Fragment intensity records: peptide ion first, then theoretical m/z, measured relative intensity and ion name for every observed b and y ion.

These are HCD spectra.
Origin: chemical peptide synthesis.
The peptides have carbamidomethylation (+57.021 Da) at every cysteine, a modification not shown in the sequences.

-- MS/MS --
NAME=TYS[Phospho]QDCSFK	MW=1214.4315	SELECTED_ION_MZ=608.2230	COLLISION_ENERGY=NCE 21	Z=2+
    147.1128(8%) [y1]
    265.1183(44%) [b2]
    294.1812(6%) [y2]
    381.2133(6%) [y3]
    432.1166(5%) [b3]
    541.2439(10%) [y4]
    557.6992(17%) [y8++]
    656.2708(15%) [y5]
    675.2021(5%) [b5]
    784.3294(12%) [y6]
    951.3278(100%) [y7]

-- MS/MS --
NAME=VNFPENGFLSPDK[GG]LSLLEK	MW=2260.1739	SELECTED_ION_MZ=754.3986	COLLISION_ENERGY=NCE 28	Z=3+
    147.1128(3%) [y1]
    214.1186(89%) [b2]
    276.1554(6%) [y2]
    361.1870(20%) [b3]
    389.2395(5%) [y3]
    472.7924(2%) [y7++]
    502.3235(3%) [y4]
    578.8323(26%) [y9++]
    589.3555(9%) [y5]
    622.3483(11%) [y10++]
    678.8903(2%) [y11++]
    702.4396(6%) [y6]
    752.4245(1%) [y12++]
    758.3468(1%) [b7]
    780.9352(4%) [y13++]
    837.9567(6%) [y14++]
    902.4780(6%) [y15++]
    905.4152(2%) [b8]
    944.5775(4%) [y7]
    951.0044(100%) [y16++]
    1024.5386(38%) [y17++]
    1059.6045(2%) [y8]
    1081.5601(5%) [y18++]
    1156.6572(19%) [y9]
    1243.6892(17%) [y10]
    1356.7733(7%) [y11]
    1503.8417(1%) [y12]
    1560.8632(2%) [y13]
    1674.9061(1%) [y14]

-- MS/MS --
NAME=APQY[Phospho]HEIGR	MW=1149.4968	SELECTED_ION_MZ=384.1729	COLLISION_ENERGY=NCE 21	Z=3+
    169.0972(7%) [b2]
    232.1404(4%) [y2]
    339.1258(7%) [b5++]
    345.2245(7%) [y3]
    427.6815(11%) [y6++]
    474.2671(11%) [y4]
    491.7108(41%) [y7++]
    540.2371(100%) [y8++]

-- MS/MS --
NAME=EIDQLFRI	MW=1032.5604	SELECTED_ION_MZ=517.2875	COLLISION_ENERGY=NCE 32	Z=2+
    132.1019(11%) [y1]
    243.1339(35%) [b2]
    288.2030(26%) [y2]
    435.2714(70%) [y3]
    548.3555(54%) [y4]
    676.4141(31%) [y5]
    791.4410(100%) [y6]

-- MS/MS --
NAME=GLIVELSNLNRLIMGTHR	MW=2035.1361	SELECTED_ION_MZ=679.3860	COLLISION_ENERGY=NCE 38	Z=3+
    171.1128(23%) [b2]
    175.1190(66%) [y1]
    207.1164(3%) [y3++]
    284.1969(38%) [b3]
    312.1779(6%) [y2]
    383.2653(2%) [b4]
    470.2470(11%) [y4]
    492.2820(2%) [y8++]
    549.3035(2%) [y9++]
    601.2875(19%) [y5]
    605.3511(2%) [b11++]
    605.8455(6%) [y10++]
    662.8669(10%) [y11++]
    706.3830(35%) [y12++]
    714.3716(12%) [y6]
    762.9250(57%) [y13++]
    812.4662(2%) [b15++]
    827.4556(100%) [y7]
    876.9805(98%) [y15++]
    933.5225(18%) [y16++]

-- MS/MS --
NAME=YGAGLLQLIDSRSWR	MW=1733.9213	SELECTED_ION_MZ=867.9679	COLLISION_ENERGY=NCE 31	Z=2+
    175.1190(27%) [y1]
    221.0921(6%) [b2]
    292.1292(3%) [b3]
    349.1506(8%) [b4]
    361.1983(7%) [y2]
    448.2303(13%) [y3]
    462.2347(16%) [b5]
    516.7829(2%) [y8++]
    575.3188(11%) [b6]
    580.8122(7%) [y9++]
    637.3542(9%) [y10++]
    691.3634(100%) [y5]
    693.8962(5%) [y11++]
    703.3774(11%) [b7]
    722.4070(9%) [y12++]
    757.9255(8%) [y13++]
    786.4363(11%) [y14++]
    806.3904(9%) [y6]
    816.4614(11%) [b8]
    919.4744(7%) [y7]
    929.5455(6%) [b9]
    1032.5585(5%) [y8]
    1044.5724(27%) [b10]
    1160.6171(5%) [y9]
    1273.7012(4%) [y10]
    1287.7056(6%) [b12]
    1374.7375(3%) [b13]
    1560.8169(7%) [b14]

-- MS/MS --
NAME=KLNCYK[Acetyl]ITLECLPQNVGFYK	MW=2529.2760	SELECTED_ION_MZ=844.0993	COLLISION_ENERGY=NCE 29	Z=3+
    147.1128(8%) [y1]
    310.1761(6%) [y2]
    340.1653(8%) [b5++]
    356.2292(2%) [b3]
    425.2180(9%) [b6++]
    457.2445(2%) [y3]
    476.7480(33%) [y8++]
    514.2660(16%) [y4]
    516.2599(3%) [b4]
    532.2839(14%) [b8++]
    533.2900(5%) [y9++]
    613.3344(2%) [y5]
    653.3472(5%) [b10++]
    679.3232(2%) [b5]
    727.3774(12%) [y6]
    733.3625(3%) [b11++]
    838.4310(2%) [b13++]
    849.4287(14%) [b6]
    855.4359(6%) [y7]
    952.4887(100%) [y8]
    962.5128(23%) [b7]
    1063.5604(14%) [b8]
    1065.5728(9%) [y9]
    1176.6445(8%) [b9]
    1225.6034(10%) [y10]
    1305.6871(7%) [b10]
    1354.6460(7%) [y11]
    1465.7178(3%) [b11]

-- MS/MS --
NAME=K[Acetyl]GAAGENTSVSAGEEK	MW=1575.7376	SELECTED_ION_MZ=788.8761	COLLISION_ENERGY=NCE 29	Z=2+
    147.1128(4%) [y1]
    228.1343(30%) [b2]
    276.1554(10%) [y2]
    299.1714(100%) [b3]
    370.2085(25%) [b4]
    462.2195(24%) [y4]
    533.2566(14%) [y5]
    556.2726(9%) [b6]
    620.2886(50%) [y6]
    670.3155(5%) [b7]
    675.3126(2%) [y14++]
    719.3570(12%) [y7]
    771.3632(11%) [b8]
    806.3890(20%) [y8]
    907.4367(20%) [y9]
    1021.4796(28%) [y10]
    1150.5222(17%) [y11]
    1207.5437(61%) [y12]
    1278.5808(34%) [y13]
    1349.6179(12%) [y14]
    1406.6394(13%) [y15]

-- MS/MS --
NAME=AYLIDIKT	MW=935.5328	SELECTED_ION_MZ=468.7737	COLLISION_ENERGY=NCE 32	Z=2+
    120.0655(10%) [y1]
    235.1077(100%) [b2]
    248.1605(67%) [y2]
    348.1918(23%) [b3]
    361.2445(34%) [y3]
    476.2715(42%) [y4]
    576.3028(6%) [b5]
    589.3555(52%) [y5]
    702.4396(57%) [y6]
    865.5029(6%) [y7]

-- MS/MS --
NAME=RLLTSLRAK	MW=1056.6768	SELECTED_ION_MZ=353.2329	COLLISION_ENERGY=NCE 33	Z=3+
    147.1128(12%) [y1]
    218.1499(6%) [y2]
    244.1712(3%) [y4++]
    270.1924(100%) [b2]
    287.6872(4%) [y5++]
    338.2110(2%) [y6++]
    374.2510(26%) [y3]
    383.2765(65%) [b3]
    420.7743(12%) [b7++]
    456.2929(2%) [b8++]
    484.3242(10%) [b4]
    487.3351(37%) [y4]
    571.3562(9%) [b5]
    574.3671(66%) [y5]
    675.4148(23%) [y6]
    684.4403(4%) [b6]
    788.4988(2%) [y7]

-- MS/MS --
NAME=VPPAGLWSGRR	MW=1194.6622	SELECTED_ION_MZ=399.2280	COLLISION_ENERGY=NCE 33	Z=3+
    175.1190(18%) [y1]
    197.1284(6%) [b2]
    331.1801(1%) [y5++]
    387.7221(2%) [y6++]
    416.2328(10%) [y7++]
    451.7514(17%) [y8++]
    475.2736(3%) [y4]
    500.2778(100%) [y9++]
    548.8041(6%) [y10++]
    661.3528(4%) [y5]
    831.4584(2%) [y7]
    902.4955(2%) [y8]